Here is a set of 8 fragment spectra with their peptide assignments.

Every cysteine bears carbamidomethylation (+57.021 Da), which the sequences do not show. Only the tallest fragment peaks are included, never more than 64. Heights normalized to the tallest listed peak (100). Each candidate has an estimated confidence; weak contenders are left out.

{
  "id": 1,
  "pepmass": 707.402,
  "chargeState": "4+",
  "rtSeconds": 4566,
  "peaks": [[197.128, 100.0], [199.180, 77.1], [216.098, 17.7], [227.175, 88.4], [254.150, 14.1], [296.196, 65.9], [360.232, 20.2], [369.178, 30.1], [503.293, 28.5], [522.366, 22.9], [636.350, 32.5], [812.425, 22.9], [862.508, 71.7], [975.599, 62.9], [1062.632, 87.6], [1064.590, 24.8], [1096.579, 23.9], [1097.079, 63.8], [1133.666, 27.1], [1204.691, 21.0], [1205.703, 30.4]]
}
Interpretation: LLIPVVPGVDSLNSAM[Oxidation]AASILLFEGKR
Chance of being right: 0.90
Molecular formula: C128H216N32O37S
Cleavages seen: 10 of 26
Residues whose order the peaks leave open: I3-V6, P7-L12, N13-M16, F23-E24, G25-R27
Labelled peaks:
* 197.128 = internal-PV
* 199.180 = a2
* 227.175 = b2
* 254.150 = internal-VPG
* 296.196 = internal-PVV
* 360.232 = y3
* 369.178 = internal-PGVD
* 636.350 = y5
* 812.425 = y15++
* 862.508 = y7
* 975.599 = y8
* 1062.632 = y9
* 1096.579 = y21++
* 1133.666 = y10
* 1204.691 = y11
* 1205.703 = y11 M+1

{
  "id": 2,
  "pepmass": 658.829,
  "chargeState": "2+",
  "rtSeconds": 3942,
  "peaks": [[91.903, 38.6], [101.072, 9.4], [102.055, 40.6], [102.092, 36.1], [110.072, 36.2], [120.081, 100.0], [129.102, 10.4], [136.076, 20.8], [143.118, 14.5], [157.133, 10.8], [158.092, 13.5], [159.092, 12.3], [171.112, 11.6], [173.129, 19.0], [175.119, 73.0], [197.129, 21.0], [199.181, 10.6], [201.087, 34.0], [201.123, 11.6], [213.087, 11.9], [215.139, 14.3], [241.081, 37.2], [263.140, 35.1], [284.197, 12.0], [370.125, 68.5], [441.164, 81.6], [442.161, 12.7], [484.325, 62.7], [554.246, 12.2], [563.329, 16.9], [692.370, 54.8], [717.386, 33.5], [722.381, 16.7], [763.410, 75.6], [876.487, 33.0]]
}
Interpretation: [Gln->pyro-Glu]-QEEALAEFLQR
Chance of being right: 0.99
Molecular formula: C58H89N15O20
Cleavages seen: 7 of 10
Residues whose order the peaks leave open: Q1-E2, F8-Q10
Labelled peaks:
* 101.072 = imm. Q
* 102.055 = imm. E
* 120.081 = imm. F
* 158.092 = y1-NH3
* 175.119 = y1
* 201.087 = internal-EA
* 213.087 = a2
* 241.081 = b2
* 370.125 = b3
* 441.164 = b4
* 554.246 = b5
* 563.329 = y4
* 692.370 = y5
* 763.410 = y6
* 876.487 = y7

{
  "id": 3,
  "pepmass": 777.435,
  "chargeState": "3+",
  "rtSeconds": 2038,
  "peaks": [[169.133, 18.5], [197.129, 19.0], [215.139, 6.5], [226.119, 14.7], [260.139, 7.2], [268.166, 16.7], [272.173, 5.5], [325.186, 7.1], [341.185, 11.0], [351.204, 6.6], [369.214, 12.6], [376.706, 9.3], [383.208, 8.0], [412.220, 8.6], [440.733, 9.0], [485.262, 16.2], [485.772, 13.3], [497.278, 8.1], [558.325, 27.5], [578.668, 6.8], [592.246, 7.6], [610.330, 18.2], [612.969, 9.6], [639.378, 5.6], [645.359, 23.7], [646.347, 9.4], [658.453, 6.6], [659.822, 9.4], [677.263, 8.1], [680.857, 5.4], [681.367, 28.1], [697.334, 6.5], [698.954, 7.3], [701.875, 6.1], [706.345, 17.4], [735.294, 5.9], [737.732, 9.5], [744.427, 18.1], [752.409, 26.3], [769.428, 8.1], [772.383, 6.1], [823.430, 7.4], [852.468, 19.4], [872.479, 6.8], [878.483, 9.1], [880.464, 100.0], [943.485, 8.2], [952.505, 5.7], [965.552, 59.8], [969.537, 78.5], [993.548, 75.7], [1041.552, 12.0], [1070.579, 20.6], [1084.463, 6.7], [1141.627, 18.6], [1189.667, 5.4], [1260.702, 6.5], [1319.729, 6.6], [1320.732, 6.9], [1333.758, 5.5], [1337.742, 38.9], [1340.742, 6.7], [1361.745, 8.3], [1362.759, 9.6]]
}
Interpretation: RPIENAAQIPVATPQVSPNTVK
Chance of being right: 0.99
Molecular formula: C102H172N30O32
Cleavages seen: 12 of 21
Residues whose order the peaks leave open: R1-N5, P10-V11, P18-K22
Labelled peaks:
* 169.133 = internal-PV-CO
* 197.129 = internal-PV
* 226.119 = internal-PQ
* 268.166 = internal-PVA
* 325.186 = internal-PQV
* 341.185 = b6++
* 369.214 = internal-PVAT
* 376.706 = b7++
* 412.220 = internal-PQVS
* 440.733 = b8++
* 497.278 = b9++
* 558.325 = y5
* 610.330 = b5
* 645.359 = y6
* 681.367 = b6
* 744.427 = y7
* 752.409 = b7
* 852.468 = y17-NH3++
* 872.479 = y8
* 878.483 = b17-NH3++
* 880.464 = b8
* 952.505 = y9-NH3
* 965.552 = a9
* 969.537 = y9
* 993.548 = b9
* 1070.579 = y10
* 1141.627 = y11
* 1189.667 = b11
* 1260.702 = b12
* 1319.729 = y13-H2O
* 1320.732 = y13-NH3
* 1333.758 = a13
* 1337.742 = y13
* 1361.745 = b13
* 1362.759 = b13 M+1

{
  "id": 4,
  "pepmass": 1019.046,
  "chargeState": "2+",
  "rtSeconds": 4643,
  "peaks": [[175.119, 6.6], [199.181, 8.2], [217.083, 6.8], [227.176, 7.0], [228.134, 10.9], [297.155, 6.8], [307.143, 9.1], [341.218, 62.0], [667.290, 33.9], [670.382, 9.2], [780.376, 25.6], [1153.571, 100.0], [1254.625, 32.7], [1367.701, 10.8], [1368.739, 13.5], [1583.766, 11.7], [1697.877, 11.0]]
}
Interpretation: LINLSELTPYILCSICK
Chance of being right: 0.99
Molecular formula: C91H153N21O27S2
Cleavages seen: 9 of 16
Residues whose order the peaks leave open: S5-E6, P9-I11, C13-I15, C16-K17
Labelled peaks:
* 199.181 = a2
* 217.083 = internal-SE
* 227.176 = b2
* 228.134 = internal-IN
* 307.143 = y2
* 341.218 = b3
* 667.290 = y5
* 670.382 = b6
* 780.376 = y6
* 1153.571 = y9
* 1254.625 = y10
* 1367.701 = y11
* 1583.766 = y13

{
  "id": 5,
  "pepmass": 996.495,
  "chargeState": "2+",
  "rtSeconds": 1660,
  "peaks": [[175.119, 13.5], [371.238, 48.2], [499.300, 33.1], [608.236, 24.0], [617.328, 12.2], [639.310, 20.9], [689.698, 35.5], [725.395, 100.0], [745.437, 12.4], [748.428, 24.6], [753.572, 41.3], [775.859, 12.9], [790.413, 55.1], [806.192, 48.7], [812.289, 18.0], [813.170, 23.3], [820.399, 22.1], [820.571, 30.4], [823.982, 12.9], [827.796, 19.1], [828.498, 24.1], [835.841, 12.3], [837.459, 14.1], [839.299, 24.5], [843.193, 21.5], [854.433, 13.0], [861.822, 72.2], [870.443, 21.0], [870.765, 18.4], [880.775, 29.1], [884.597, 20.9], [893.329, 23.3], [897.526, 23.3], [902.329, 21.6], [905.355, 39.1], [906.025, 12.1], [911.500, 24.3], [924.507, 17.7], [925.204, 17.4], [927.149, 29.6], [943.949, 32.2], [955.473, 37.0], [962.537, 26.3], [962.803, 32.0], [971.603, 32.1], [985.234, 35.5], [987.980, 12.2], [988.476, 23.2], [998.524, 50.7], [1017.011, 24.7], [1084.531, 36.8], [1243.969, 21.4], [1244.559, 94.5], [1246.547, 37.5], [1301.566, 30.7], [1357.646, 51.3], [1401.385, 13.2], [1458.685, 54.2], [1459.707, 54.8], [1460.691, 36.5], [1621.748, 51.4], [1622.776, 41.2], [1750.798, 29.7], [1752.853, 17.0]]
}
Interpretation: KLEYTICETEPEQPVR
Chance of being right: 0.99
Molecular formula: C86H138N22O30S
Cleavages seen: 11 of 15
Residues whose order the peaks leave open: K1-L2, E3-Y4, P11-E12, P14-V15
Labelled peaks:
* 175.119 = y1
* 371.238 = y3
* 499.300 = y4
* 617.328 = b5-H2O
* 725.395 = y6
* 748.428 = b6
* 854.433 = y7
* 955.473 = y8
* 987.980 = precursor-NH3++
* 988.476 = precursor-NH3++ M+1
* 1084.531 = y9
* 1244.559 = y10
* 1357.646 = y11
* 1458.685 = y12
* 1621.748 = b13
* 1750.798 = y14

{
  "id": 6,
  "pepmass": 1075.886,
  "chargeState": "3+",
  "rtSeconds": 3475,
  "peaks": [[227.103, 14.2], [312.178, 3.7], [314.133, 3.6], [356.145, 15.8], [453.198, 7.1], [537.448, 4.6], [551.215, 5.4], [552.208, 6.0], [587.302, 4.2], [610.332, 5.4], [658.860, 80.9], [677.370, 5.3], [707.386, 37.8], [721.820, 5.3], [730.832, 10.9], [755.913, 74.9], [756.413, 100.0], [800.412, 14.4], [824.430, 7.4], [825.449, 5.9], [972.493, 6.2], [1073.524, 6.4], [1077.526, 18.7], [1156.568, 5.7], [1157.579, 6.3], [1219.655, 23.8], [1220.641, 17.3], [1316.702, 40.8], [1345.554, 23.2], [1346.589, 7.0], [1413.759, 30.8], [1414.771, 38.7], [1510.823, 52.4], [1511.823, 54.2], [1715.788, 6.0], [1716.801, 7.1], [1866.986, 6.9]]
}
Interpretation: NVKEETVCLTVSPEEPPPPGQLFFLQNR
Chance of being right: 0.90
Molecular formula: C144H225N37O45S
Cleavages seen: 8 of 27
Residues whose order the peaks leave open: N1-V7, C8-L9, T10-E15, P19-L22, F24-R28
Labelled peaks:
* 227.103 = internal-PE
* 314.133 = internal-SPE
* 356.145 = internal-PEE
* 453.198 = internal-PEEP
* 610.332 = y10++
* 658.860 = y11++
* 677.370 = y5
* 707.386 = y12++
* 755.913 = y13++
* 756.413 = y13++ M+1
* 800.412 = b7
* 824.430 = y6
* 1073.524 = b9
* 1156.568 = b10-H2O
* 1157.579 = b10-H2O M+1
* 1219.655 = y10
* 1316.702 = y11
* 1413.759 = y12
* 1414.771 = y12 M+1
* 1510.823 = y13
* 1511.823 = y13 M+1
* 1715.788 = b15
* 1716.801 = b15 M+1

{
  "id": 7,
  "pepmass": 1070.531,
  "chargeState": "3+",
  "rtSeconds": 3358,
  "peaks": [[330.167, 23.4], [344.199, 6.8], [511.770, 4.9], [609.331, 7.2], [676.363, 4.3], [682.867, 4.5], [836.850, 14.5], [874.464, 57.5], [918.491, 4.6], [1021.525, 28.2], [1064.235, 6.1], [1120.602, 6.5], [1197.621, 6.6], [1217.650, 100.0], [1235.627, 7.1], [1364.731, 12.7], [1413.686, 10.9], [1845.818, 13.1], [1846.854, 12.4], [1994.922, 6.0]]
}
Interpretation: SELISEGRPVETDSESEFPVFPTALTSER
Chance of being right: 0.90
Molecular formula: C139H217N35O52
Cleavages seen: 9 of 28
Residues whose order the peaks leave open: S1-L3, I4-E11, T12-D13, S14-E17, P22-T23, A24-R29
Labelled peaks:
* 330.167 = b3
* 344.199 = internal-FPV
* 609.331 = y11++
* 676.363 = y6
* 682.867 = y12++
* 874.464 = y8
* 1021.525 = y9
* 1120.602 = y10
* 1197.621 = b11
* 1217.650 = y11
* 1364.731 = y12
* 1413.686 = b13
* 1845.818 = b17
* 1994.922 = y18-H2O

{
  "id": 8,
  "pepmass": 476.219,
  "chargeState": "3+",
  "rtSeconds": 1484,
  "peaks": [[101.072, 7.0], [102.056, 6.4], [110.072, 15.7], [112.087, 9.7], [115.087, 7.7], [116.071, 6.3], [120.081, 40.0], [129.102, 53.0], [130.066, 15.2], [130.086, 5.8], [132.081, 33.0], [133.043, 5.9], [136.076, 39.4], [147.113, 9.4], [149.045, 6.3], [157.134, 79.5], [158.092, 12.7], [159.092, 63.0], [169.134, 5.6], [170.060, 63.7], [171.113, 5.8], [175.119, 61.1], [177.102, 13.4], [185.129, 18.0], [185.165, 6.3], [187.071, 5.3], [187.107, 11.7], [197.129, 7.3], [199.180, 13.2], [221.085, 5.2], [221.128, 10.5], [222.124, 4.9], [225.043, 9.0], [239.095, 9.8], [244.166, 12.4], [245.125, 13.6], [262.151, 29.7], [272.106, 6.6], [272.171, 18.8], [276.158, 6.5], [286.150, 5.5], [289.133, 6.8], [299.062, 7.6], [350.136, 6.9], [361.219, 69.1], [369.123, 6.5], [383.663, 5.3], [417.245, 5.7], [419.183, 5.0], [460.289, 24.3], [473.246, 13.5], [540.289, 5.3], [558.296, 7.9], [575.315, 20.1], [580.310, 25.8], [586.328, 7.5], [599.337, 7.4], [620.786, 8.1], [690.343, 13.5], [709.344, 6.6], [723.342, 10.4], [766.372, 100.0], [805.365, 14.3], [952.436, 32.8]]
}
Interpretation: WCKFDDDVVSR
Chance of being right: 0.99
Molecular formula: C62H91N17O20S
Cleavages seen: 9 of 10
Residues whose order the peaks leave open: C2-K3
Labelled peaks:
* 112.087 = imm. R-NH3
* 120.081 = imm. F
* 133.043 = imm. C(cam)
* 158.092 = y1-NH3
* 159.092 = imm. W
* 175.119 = y1
* 245.125 = y2-NH3
* 262.151 = y2
* 361.219 = y3
* 460.289 = y4
* 575.315 = y5
* 620.786 = y10++
* 690.343 = y6
* 805.365 = y7
* 952.436 = y8

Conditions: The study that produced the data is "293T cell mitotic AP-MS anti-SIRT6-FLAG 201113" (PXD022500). The sample comes from Homo sapiens. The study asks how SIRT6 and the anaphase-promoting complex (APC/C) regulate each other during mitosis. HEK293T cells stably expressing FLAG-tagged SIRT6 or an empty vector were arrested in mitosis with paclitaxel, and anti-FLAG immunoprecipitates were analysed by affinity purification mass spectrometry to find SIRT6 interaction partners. Sample conditions: strain: HEK293T; material: cells; treatment: paclitaxel (mitotic arrest); time: mitosis; medium: DMEM with 10% fetal bovine serum; extract: anti-FLAG immunoprecipitation, in-gel digest. The digest was prepared with trypsin. Peptides were fragmented with HCD and the spectra were recorded on Q Exactive HF.